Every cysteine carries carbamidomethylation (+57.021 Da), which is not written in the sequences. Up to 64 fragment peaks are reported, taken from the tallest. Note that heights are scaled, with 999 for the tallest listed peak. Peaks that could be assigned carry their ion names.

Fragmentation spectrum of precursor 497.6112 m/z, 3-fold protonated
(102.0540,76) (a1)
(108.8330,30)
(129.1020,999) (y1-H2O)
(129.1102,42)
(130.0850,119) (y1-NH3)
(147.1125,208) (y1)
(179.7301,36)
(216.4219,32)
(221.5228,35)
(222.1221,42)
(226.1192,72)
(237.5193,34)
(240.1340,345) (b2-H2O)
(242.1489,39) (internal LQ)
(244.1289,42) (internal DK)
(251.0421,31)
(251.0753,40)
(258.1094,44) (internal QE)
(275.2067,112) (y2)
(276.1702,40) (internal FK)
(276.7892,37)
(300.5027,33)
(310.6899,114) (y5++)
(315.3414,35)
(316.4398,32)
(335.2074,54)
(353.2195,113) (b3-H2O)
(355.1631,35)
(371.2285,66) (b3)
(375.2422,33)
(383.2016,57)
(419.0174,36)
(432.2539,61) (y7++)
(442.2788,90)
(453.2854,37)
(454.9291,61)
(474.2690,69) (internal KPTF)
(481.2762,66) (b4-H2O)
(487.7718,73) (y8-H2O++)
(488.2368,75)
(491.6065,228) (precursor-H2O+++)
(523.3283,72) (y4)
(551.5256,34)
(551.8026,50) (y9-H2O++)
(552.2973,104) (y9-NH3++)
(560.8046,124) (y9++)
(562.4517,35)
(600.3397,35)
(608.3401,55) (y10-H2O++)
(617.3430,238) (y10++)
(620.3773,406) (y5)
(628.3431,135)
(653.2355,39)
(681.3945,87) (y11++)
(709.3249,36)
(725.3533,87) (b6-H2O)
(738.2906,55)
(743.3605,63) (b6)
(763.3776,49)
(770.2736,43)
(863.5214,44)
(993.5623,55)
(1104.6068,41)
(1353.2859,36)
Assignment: EKLQEDKPTFKK 0.99
Mods: none | Protein: Caldesmon (CALD1, Q05682) | Position in protein: 449-460 | Protein's organism: Homo sapiens | Observed mass: 1489.812 Da | Residues whose order the peaks leave open: Q4-E5, T9-F10

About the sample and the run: This one is from Homo sapiens. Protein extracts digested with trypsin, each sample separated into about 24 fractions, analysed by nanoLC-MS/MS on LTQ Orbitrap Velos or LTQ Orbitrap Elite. Enzyme used for proteolysis: trypsin. Fragmented by HCD.